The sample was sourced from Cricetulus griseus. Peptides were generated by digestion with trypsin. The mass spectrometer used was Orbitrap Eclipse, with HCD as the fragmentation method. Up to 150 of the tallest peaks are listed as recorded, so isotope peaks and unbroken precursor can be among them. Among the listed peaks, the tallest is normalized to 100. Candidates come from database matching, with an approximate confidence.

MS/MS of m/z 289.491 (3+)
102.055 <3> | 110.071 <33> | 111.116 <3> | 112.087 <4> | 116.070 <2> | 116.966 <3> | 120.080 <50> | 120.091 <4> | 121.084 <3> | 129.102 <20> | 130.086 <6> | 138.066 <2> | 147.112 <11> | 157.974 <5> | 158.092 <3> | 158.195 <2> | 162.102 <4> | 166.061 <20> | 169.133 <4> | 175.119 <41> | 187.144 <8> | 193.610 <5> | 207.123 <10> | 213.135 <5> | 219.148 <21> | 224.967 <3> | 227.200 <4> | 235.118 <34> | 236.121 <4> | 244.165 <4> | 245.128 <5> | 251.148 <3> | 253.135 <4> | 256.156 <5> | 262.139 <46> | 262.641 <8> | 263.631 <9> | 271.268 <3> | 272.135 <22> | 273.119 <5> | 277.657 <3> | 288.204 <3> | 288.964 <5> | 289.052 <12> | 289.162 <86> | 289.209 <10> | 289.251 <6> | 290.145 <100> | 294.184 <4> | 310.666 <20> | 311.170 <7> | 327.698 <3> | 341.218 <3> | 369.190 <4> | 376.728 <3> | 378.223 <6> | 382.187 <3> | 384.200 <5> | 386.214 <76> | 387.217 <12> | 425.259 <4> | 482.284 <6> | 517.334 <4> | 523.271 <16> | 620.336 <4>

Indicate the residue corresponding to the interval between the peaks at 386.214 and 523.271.
With a residue mass of 137.059, histidine (H) matches the gap of 137.057.

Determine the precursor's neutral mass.
First m/z − 1.00728, then × 3: 865.451 Da.

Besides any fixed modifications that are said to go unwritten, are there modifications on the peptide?
The answer is no.

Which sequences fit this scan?
VFPHPNR (confident)

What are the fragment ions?
H immonium (110.071), R-17 immonium (112.087), F immonium (120.080), F immonium isotope (121.084), y1-17 (158.092), y1 (175.119), y3^2 (193.610), int PH-28 (207.123), a2 (219.148), int PH (235.118), int PH isotope (236.121), int FP (245.128), y4^2 (262.139), y4^2 isotope (262.641), y2-17 (272.135), y5^2 (310.666), y5^2 isotope (311.170), y3-17 (369.190), int FPH (382.187), y6^2 (384.200), y3 (386.214), y3 isotope (387.217), y4 (523.271)

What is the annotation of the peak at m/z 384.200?
mz=384.200; ion=y6^2; description=the last 6 residues (FPHPNR), charge 2+

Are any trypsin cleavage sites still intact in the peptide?
No site was missed.